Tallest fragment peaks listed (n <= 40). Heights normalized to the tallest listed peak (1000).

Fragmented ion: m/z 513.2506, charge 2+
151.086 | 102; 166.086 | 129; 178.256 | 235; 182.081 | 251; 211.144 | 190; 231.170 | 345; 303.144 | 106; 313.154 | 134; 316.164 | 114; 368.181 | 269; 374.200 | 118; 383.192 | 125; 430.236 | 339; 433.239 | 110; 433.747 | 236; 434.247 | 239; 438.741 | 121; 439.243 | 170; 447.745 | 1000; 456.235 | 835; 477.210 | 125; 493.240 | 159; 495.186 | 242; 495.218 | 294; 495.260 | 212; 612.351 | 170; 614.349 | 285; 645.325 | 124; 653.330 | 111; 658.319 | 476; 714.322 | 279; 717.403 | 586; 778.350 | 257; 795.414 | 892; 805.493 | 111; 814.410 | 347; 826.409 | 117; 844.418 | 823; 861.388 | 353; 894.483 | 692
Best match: GPVEGAFSVY [fairly high]
Chemical formula: C48H68N10O15
Precursor error: +0.1 ppm
Bond coverage: 3 of 9
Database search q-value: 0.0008
Protein match: Cathepsin B (CTSB, P07858)
Taxon: Homo sapiens
Observed mass: 1024.487 Da
Peak assignments: 182.081: y1 | 368.181: y3 | 383.192: b4 | 658.319: b7 | 844.418: b9 | 493.240: b6-H2O | 826.409: b9-H2O

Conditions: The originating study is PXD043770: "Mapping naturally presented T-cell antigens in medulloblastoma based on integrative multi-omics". Organism: Homo sapiens. Tissue lysed in CHAPS buffer; HLA-I (W6/32) and HLA-II (Tü39/L243) immunoaffinity purification, TFA elution, ultrafiltration; some ZipTip C18 desalted, others direct injection; label-free DDA on Orbitrap Fusion Lumos. Conditions of this sample: material: brain tumor tissue; clinical group: medulloblastoma; extract: HLA class I immunoprecipitation (W6/32). The experiment did not involve protease digestion of the sample. Instrument: Orbitrap Fusion Lumos, CID.